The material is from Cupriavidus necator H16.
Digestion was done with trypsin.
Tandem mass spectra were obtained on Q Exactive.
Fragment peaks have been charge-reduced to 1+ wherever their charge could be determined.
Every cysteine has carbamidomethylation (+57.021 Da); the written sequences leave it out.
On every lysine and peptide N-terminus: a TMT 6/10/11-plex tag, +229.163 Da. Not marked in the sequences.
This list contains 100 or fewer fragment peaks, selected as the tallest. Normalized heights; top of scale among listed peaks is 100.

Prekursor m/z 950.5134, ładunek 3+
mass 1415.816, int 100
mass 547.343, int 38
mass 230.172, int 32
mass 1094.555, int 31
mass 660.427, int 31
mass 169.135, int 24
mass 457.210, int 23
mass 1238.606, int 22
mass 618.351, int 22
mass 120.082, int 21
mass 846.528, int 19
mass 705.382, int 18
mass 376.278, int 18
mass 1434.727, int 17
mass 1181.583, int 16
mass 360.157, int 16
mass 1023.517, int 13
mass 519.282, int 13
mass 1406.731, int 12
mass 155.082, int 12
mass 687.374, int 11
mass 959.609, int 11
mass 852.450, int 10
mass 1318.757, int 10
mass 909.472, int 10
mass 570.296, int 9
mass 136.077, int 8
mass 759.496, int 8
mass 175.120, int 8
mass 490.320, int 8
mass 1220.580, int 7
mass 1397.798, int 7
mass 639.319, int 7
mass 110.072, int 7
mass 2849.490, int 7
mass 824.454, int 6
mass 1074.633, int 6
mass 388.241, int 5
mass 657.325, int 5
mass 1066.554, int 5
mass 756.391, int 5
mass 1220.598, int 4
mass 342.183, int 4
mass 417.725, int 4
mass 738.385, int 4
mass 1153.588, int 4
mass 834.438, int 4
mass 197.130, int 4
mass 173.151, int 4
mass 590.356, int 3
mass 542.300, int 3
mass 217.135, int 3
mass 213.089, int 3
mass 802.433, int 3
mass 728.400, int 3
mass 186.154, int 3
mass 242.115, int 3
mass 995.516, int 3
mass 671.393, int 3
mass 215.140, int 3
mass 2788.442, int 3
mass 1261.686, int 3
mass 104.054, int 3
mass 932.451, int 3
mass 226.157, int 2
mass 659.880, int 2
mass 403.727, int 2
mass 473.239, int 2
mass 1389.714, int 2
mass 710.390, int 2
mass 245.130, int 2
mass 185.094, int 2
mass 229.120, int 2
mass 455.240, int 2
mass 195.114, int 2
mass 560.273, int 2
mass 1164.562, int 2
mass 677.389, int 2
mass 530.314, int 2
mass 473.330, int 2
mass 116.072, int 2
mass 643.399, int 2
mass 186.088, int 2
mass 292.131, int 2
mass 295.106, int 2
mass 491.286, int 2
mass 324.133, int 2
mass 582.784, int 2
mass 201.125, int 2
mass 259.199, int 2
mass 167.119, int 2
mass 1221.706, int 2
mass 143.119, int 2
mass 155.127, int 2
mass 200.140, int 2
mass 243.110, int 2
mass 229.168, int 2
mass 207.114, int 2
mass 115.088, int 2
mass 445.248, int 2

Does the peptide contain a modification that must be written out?
Modifications to report: none.

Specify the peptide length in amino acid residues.
24 residues.

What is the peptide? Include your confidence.
GTMVSFGNASGPVPPFDLSVLGNK (0.99)

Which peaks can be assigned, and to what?
  1415.816 y11
  547.343 y3
  230.172 intact tag
  1094.555 b9
  660.427 y4
  169.135 internal-PV-CO
  457.210 internal-PPFD
  1238.606 b11
  618.351 b4
  120.082 Imm-F
  846.528 y6
  705.382 b5
  376.278 y1
  1434.727 b13
  1181.583 b10
  360.157 internal-PFD
  1023.517 b8
  519.282 b3
  1406.731 a13
  155.082 internal-GP
  687.374 b5-H2O
  959.609 y7
  852.450 b6
  1318.757 y10
  909.472 b7
  570.296 internal-PPFDL
  759.496 y5
  490.320 y2
  1397.798 y11-H2O
  824.454 a6
  1074.633 y8
  388.241 b2
  657.325 internal-PPFDLS
  1066.554 a9
  1220.598 b11-H2O
  342.183 internal-PPF
  1153.588 a10
  834.438 b6-H2O
  197.130 internal-PV
  590.356 a4
  217.135 internal-PF-CO
  242.115 internal-SGP
  995.516 a8
  104.054 Imm-M
  659.880 y10(2+)
  473.239 internal-PFDL
  245.130 internal-PF
  229.120 internal-DL
  195.114 internal-PP
  560.273 internal-PFDLS
  1164.562 b10-NH3
  677.389 a5
  530.314 y3-NH3
  643.399 y4-NH3
  186.088 internal-NA
  292.131 internal-SFG
  491.286 a3
  201.125 internal-LS
  259.199 a1
  167.119 internal-PP-CO
  1221.706 y9
  243.110 internal-GNA

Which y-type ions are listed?
y1, y2, y3, y4, y5, y6, y7, y8, y9, y10 and y11.